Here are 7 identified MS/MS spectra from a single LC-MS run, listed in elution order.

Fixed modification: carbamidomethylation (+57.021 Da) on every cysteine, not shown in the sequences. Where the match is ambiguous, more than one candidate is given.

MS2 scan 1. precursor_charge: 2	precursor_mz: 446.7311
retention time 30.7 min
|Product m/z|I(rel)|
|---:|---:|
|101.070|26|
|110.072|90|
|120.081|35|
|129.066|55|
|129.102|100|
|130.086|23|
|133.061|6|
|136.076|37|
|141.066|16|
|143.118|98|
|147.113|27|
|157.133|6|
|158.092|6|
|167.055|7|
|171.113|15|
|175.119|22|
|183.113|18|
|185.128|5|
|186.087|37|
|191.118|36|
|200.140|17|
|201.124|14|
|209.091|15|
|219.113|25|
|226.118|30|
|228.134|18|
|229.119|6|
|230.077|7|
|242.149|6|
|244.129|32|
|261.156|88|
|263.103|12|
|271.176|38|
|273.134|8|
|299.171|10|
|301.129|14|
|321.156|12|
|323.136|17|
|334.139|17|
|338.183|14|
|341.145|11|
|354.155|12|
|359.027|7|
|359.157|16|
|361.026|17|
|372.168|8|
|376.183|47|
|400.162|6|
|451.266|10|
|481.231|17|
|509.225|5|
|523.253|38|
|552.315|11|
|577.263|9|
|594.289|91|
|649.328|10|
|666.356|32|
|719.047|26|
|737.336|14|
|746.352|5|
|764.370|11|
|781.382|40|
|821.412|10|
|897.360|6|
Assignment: AGGIAFDNK [99%]
Explained intensity: 48%
Fragment matches: 147.113 [y1]; 261.156 [y2]; 376.183 [y3]; 523.253 [y4]; 594.289 [y5]; 821.412 [y8]; 129.066 [b2]; 186.087 [b3]; 299.171 [b4]; 746.352 [b8]; 129.102 [y1-H2O]; 130.086 [y1-NH3]; 244.129 [y2-NH3]; 359.157 [y3-NH3]; 577.263 [y5-NH3]; 101.070 [a2]; 158.092 [a3]; 271.176 [a4]; 228.134 [internal-GGI]; 242.149 [internal-GIA]; 334.139 [internal-AFD]; 120.081 [imm. F]

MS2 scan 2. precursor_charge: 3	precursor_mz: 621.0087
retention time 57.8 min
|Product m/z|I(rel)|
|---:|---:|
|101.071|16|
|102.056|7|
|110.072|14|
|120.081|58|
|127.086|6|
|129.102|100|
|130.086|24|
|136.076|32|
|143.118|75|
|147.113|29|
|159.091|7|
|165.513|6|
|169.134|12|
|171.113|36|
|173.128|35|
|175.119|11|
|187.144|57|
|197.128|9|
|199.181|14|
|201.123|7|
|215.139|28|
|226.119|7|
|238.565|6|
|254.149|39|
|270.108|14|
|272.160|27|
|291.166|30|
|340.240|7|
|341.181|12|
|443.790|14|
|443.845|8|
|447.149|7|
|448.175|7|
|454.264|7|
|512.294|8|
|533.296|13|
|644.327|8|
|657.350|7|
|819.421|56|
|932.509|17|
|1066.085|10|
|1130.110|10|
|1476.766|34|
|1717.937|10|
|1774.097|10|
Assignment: GLTIFGPDKISAQLEGSK [90%]
Explained intensity: 78%
Fragment matches: 147.113 [y1]; 291.166 [y3]; 533.296 [y5]; 819.421 [y8]; 932.509 [y9]; 1476.766 [y14]; 171.113 [b2]; 272.160 [b3]; 129.102 [y1-H2O]; 130.086 [y1-NH3]; 644.327 [y6-NH3]; 254.149 [b3-H2O]; 143.118 [a2]; 173.128 [internal-IS-CO]; 187.144 [internal-LT-CO]; 197.128 [internal-LT-H2O]; 201.123 [internal-IS]; 215.139 [internal-LT]; 270.108 [internal-GPD]; 341.181 [internal-PDK]; 454.264 [internal-PDKI]; 101.071 [imm. Q]; 102.056 [imm. E]; 120.081 [imm. F]

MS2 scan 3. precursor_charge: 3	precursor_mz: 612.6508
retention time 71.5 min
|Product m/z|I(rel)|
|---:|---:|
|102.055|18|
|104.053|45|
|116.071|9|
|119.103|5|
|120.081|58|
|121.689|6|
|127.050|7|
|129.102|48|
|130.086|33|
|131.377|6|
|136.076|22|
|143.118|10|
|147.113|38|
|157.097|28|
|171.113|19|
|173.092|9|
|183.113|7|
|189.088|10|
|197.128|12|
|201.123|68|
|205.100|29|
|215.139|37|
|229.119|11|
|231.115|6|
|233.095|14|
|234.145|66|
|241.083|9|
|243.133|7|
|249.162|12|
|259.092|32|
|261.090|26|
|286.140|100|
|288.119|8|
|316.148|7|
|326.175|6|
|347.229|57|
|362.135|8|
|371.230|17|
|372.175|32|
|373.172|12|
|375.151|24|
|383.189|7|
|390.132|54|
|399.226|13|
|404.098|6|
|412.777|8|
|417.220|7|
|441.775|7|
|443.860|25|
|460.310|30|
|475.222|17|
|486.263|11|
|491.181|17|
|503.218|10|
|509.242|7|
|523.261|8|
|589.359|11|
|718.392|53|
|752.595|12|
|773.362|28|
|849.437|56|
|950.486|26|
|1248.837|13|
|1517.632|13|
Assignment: IGDISTADITMEEILSK [99%]
Explained intensity: 80%
Fragment matches: 147.113 [y1]; 234.145 [y2]; 347.229 [y3]; 460.310 [y4]; 589.359 [y5]; 718.392 [y6]; 849.437 [y7]; 950.486 [y8]; 171.113 [b2]; 286.140 [b3]; 399.226 [b4]; 486.263 [b5]; 773.362 [b8]; 129.102 [y1-H2O]; 130.086 [y1-NH3]; 143.118 [a2]; 371.230 [a4]; 173.092 [internal-TA]; 183.113 [internal-IS-H2O]; 189.088 [internal-ST]; 197.128 [internal-IT-H2O]; 201.123 [internal-IS]; 205.100 [internal-TM-CO]; 215.139 [internal-IT]; 229.119 [internal-DI]; 233.095 [internal-TM]; 241.083 [internal-EE-H2O]; 243.133 [internal-EI]; 259.092 [internal-EE]; 261.090 [internal-ME]; 288.119 [internal-TAD]; 316.148 [internal-DIS]; 372.175 [internal-EEI]; 373.172 [internal-GDIS]; 375.151 [internal-STAD]; 390.132 [internal-MEE]; 475.222 [internal-ITME]; 491.181 [internal-TMEE]; 503.218 [internal-MEEI]; 102.055 [imm. E]; 104.053 [imm. M]

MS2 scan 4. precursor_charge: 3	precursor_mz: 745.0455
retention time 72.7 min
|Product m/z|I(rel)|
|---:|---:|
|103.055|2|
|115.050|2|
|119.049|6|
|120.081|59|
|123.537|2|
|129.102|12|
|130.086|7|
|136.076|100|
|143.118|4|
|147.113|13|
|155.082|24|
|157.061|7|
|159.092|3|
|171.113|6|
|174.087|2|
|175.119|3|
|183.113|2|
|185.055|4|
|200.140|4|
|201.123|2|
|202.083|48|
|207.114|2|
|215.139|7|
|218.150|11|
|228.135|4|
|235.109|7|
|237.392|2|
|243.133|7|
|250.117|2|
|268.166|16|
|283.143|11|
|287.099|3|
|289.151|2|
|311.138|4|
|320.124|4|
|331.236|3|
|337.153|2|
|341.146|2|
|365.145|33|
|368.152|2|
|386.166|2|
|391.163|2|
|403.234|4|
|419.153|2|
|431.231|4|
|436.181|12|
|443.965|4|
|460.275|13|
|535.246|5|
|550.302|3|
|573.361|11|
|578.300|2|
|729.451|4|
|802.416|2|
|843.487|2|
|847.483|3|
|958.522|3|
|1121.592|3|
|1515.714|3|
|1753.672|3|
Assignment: SNYAVPGLYFYDNGVIEIAK [99%]
Explained intensity: 87%
Fragment matches: 147.113 [y1]; 218.150 [y2]; 331.236 [y3]; 460.275 [y4]; 573.361 [y5]; 729.451 [y7]; 843.487 [y8]; 958.522 [y9]; 1121.592 [y10]; 202.083 [b2]; 365.145 [b3]; 436.181 [b4]; 535.246 [b5]; 802.416 [b8]; 129.102 [y1-H2O]; 130.086 [y1-NH3]; 200.140 [y2-H2O]; 201.123 [y2-NH3]; 185.055 [b2-NH3]; 419.153 [b4-NH3]; 174.087 [a2]; 337.153 [a3]; 143.118 [internal-AV-CO]; 155.082 [internal-PG]; 171.113 [internal-AV]; 207.114 [internal-YA-CO]; 215.139 [internal-IE-CO]; 235.109 [internal-YA]; 243.133 [internal-IE]; 268.166 [internal-AVP]; 283.143 [internal-YF-CO]; 287.099 [internal-DNG]; 311.138 [internal-YF]; 386.166 [internal-DNGV]; 431.231 [internal-YAVP]; 578.300 [internal-PGLYF]; 120.081 [imm. F]; 136.076 [imm. Y]

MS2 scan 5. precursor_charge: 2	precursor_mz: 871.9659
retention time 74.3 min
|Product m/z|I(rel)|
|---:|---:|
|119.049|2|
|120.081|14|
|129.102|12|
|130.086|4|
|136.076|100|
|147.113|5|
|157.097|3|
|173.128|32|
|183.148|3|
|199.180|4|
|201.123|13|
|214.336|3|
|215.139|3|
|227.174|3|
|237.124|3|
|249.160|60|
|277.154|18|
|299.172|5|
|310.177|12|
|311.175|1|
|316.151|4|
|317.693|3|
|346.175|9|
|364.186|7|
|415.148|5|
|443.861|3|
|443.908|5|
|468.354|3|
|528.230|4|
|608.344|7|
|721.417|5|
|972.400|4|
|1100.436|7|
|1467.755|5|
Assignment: YLSLDTDTIIANLYK [90%]
Explained intensity: 81%
Fragment matches: 147.113 [y1]; 310.177 [y2]; 608.344 [y5]; 721.417 [y6]; 277.154 [b2]; 364.186 [b3]; 129.102 [y1-H2O]; 130.086 [y1-NH3]; 346.175 [b3-H2O]; 249.160 [a2]; 173.128 [internal-LS-CO]; 199.180 [internal-II-CO]; 201.123 [internal-LS]; 215.139 [internal-TI]; 227.174 [internal-II]; 299.172 [internal-IAN]; 316.151 [internal-SLD]; 136.076 [imm. Y]

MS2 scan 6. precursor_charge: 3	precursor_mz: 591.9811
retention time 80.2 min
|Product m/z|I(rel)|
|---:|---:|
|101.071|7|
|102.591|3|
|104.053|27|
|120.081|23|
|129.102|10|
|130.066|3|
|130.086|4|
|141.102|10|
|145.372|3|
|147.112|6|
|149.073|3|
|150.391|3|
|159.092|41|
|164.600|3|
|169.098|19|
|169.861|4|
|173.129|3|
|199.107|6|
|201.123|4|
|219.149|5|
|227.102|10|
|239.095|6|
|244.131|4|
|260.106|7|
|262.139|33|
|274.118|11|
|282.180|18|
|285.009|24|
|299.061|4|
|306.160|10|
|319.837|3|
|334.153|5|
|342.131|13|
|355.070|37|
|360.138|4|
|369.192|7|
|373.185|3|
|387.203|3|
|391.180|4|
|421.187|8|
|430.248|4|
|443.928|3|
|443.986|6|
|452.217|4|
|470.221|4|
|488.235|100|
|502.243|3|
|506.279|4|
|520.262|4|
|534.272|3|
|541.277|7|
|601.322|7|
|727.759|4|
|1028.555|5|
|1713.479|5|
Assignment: LSWFVPALMQIPEDK [99%]
Explained intensity: 74%
Fragment matches: 147.112 [y1]; 262.139 [y2]; 391.180 [y3]; 488.235 [y4]; 601.322 [y5]; 201.123 [b2]; 387.203 [b3]; 534.272 [b4]; 129.102 [y1-H2O]; 130.086 [y1-NH3]; 244.131 [y2-H2O]; 470.221 [y4-H2O]; 369.192 [b3-H2O]; 173.129 [a2]; 506.279 [a4]; 141.102 [internal-PA-CO]; 169.098 [internal-PA]; 199.107 [internal-PE-CO]; 227.102 [internal-PE]; 260.106 [internal-MQ]; 274.118 [internal-SW]; 282.180 [internal-PAL]; 306.160 [internal-WF-CO]; 334.153 [internal-WF]; 342.131 [internal-PED]; 421.187 [internal-SWF]; 541.277 [internal-PALMQ]; 101.071 [imm. Q]; 104.053 [imm. M]; 120.081 [imm. F]; 159.092 [imm. W]

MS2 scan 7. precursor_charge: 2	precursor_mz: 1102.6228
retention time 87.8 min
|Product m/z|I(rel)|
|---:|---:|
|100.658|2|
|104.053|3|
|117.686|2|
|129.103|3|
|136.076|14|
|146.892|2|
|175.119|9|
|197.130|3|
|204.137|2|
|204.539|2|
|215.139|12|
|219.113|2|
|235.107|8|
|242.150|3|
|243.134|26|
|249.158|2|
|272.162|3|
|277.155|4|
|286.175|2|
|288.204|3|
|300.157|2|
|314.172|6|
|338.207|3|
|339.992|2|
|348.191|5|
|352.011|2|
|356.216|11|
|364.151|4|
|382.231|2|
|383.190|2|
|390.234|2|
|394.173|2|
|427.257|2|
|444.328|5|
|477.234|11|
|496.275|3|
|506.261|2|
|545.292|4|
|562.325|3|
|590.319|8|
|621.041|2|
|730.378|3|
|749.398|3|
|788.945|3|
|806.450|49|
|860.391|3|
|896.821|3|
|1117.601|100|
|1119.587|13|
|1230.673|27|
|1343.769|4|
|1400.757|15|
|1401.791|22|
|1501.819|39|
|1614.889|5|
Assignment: ELIYAITGLLPVDSGNIFLR [98%]
Explained intensity: 70%
Fragment matches: 175.119 [y1]; 288.204 [y2]; 806.450 [y7]; 1117.601 [y10]; 1230.673 [y11]; 1343.769 [y12]; 1501.819 [y14]; 243.134 [b2]; 356.216 [b3]; 590.319 [b5]; 338.207 [b3-H2O]; 215.139 [a2]; 562.325 [a5]; 197.130 [internal-PV]; 235.107 [internal-YA]; 249.158 [internal-IY-CO]; 272.162 [internal-ITG]; 277.155 [internal-IY]; 286.175 [internal-AIT]; 348.191 [internal-IYA]; 136.076 [imm. Y]

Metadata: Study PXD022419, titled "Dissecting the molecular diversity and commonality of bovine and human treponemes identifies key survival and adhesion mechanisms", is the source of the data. Sample details: material: cell pellet. Peptides were generated by digestion with trypsin. Instrument for these spectra: Q Exactive.